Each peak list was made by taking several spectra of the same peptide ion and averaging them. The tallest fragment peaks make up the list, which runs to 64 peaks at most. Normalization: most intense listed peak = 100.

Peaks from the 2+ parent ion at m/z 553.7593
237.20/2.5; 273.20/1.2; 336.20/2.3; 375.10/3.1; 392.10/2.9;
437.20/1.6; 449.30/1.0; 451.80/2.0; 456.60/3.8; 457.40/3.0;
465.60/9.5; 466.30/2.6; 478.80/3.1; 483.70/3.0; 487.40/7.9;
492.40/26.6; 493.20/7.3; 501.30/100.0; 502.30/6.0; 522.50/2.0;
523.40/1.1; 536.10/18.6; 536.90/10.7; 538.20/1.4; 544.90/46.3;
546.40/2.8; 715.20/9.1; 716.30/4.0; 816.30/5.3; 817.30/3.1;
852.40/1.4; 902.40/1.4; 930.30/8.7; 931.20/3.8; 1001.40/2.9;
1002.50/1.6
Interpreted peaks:
- y4, 392.10
- b2 +VH, 237.20
- b3 +V, 336.20
- b4 +T, 437.20
- b6 +DY, 715.20
- b7 +T, 816.30
- b8 +N, 930.30
- b8++, 465.60
- b9 +A, 1001.40
- b9++, 501.30
- y4-NH3, 375.10
- b9-H2O++, 492.40
- p-H2O++, 544.90
- b6 iso1, 716.30
- b7 iso1, 817.30
- b8 iso1, 931.20
- b9 iso1, 1002.50
Candidates:
#1 VHVTDYTNAS, probability 99%
Modified residues: none
Chemical formula: C47H71N13O18
Monoisotopic mass: 1105.5040 Da
Matched intensity: 74%
Backbone bonds with an ion: 7 of 9

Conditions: The sample comes from Escherichia coli. Fragmentation: CID. Fragments were measured at unit resolution, so match them within 0.5 m/z.